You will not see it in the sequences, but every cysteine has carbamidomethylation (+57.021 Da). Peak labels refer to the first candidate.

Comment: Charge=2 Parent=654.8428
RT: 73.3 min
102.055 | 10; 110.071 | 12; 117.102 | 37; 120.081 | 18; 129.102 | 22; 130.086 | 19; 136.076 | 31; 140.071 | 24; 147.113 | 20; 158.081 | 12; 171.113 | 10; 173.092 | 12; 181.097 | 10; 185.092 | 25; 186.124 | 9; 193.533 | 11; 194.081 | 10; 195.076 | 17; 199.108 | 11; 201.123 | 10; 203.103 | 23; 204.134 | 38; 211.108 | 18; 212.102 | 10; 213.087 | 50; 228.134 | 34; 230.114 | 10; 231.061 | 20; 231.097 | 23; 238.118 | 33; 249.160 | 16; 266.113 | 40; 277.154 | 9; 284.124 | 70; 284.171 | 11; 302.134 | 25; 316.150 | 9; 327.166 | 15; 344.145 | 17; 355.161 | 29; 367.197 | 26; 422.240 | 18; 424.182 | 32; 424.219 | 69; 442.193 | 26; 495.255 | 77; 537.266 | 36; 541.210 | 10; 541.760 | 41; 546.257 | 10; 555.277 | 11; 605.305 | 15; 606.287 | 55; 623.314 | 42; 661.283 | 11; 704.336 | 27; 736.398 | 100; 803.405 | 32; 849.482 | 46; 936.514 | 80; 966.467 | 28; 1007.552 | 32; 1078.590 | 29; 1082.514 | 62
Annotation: y2 = 204.134 | y3 = 367.197 | y4 = 424.219 | y5 = 495.255 | y6 = 623.314 | y7 = 736.398 | y8 = 849.482 | y9 = 936.514 | y10 = 1007.552 | y11 = 1078.590 | b2 = 231.097 | b3 = 302.134 | y2-H2O = 186.124 | y6-NH3 = 606.287 | b2-H2O = 213.087 | b3-H2O = 284.124 | b4-H2O = 355.161 | b5-H2O = 442.193 | b6-H2O = 555.277 | a1 = 102.055 | a2 = 203.103 | int TA = 173.092 | int SL = 201.123 | int AAS-H2O = 212.102 | int AAS = 230.114 | Y immonium = 136.076
Candidate: ETAASLLQAGYKG (0.99)
Mods: none
Molecular formula: C57H93N15O20
Calculated mass: 1307.6721 Da
Precursor error: -0.8 ppm
Cleavages seen: 10 of 12
Protein match: Prothrombin (F2, P00734)
Organism: Homo sapiens

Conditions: Organism of origin: Homo sapiens. Sample details: extract: depleted plasma, basic reversed-phase peptide fraction; fraction: 7. MS/MS fragmentation: HCD.